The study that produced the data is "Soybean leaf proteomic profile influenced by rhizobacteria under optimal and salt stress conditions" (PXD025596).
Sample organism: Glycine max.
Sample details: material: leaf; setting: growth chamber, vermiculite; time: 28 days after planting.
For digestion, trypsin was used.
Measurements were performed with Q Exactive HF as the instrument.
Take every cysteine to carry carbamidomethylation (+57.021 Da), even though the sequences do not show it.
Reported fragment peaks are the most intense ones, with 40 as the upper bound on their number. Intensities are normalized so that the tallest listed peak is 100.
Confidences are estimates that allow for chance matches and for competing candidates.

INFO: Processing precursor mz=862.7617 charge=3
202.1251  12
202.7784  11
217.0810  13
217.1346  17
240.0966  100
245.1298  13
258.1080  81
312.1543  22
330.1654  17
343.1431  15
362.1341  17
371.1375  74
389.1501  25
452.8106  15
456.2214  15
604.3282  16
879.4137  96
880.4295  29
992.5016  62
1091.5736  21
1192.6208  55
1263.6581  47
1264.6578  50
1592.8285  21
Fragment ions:
internal DT 217.0810
internal MI-CO 217.1346
b2-H2O 240.0966
internal MI 245.1298
b2 258.1080
internal IDT-H2O 312.1543
internal IDT 330.1654
b3-H2O 371.1375
b3 389.1501
y5 604.3282
y8 879.4137
y9 992.5016
y10 1091.5736
y11 1192.6208
y12 1263.6581
y12 iso1 1264.6578
y15 1592.8285
Candidates:
1. EQMIDTYLDTLATVLGSMEEAKK (high)
Modified residues: none
Monoisotopic mass: 2585.2605 Da
Intensity explained: 86%
Bonds covered: 9 of 22
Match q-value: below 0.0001
Measured neutral mass: 2585.263 Da